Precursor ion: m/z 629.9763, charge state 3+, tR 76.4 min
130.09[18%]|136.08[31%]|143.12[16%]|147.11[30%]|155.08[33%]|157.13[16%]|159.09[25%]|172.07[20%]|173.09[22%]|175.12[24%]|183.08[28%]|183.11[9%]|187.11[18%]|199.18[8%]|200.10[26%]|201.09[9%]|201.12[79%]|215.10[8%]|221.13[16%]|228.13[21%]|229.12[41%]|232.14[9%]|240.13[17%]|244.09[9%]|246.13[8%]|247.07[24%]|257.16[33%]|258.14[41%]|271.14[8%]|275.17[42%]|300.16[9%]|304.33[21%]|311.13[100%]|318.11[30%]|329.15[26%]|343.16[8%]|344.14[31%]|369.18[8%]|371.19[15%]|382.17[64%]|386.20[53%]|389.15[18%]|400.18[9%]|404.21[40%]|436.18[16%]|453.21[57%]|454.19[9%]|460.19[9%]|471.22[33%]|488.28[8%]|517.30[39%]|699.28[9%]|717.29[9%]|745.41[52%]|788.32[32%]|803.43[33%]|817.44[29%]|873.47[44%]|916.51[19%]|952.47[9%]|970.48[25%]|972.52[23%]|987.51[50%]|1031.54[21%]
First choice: EAQAAMDALNGADLLEQK
Estimated probability: 99%
Modifications: none; Elemental formula: C78H130N22O30S; Calculated mass: 1886.9044 Da; Precursor mass error: +1.4 ppm; Intensity explained: 71%; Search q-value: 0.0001; Residues the ladder does not order: E1-A2, M6-D7, G11-A12, D13-L14
Marked peaks: y1 = 147.11; y2 = 275.17; y3 = 404.21; y4 = 517.30; y6 = 745.41; y8 = 873.47; y9 = 987.51; b2 = 201.09; b3 = 329.15; b4 = 400.18; b5 = 471.22; b7 = 717.29; b8 = 788.32; y1-NH3 = 130.09; y2-H2O = 257.16; y2-NH3 = 258.14; y3-H2O = 386.20; y9-NH3 = 970.48; b2-H2O = 183.08; b3-H2O = 311.13; b4-H2O = 382.17; b5-H2O = 453.21; b5-NH3 = 454.19; b7-H2O = 699.28; a2 = 173.09; int. NG = 172.07; int. AQ = 200.10; int. DL-CO = 201.12; int. LN = 228.13; int. DL = 229.12; int. GAD = 244.09; int. MD = 247.07; int. AQA = 271.14; int. DAL = 300.16; int. AMD = 318.11; int. LEQ = 371.19; int. AAMD = 389.15

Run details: enzyme=trypsin. Instrument for these spectra: Q Exactive.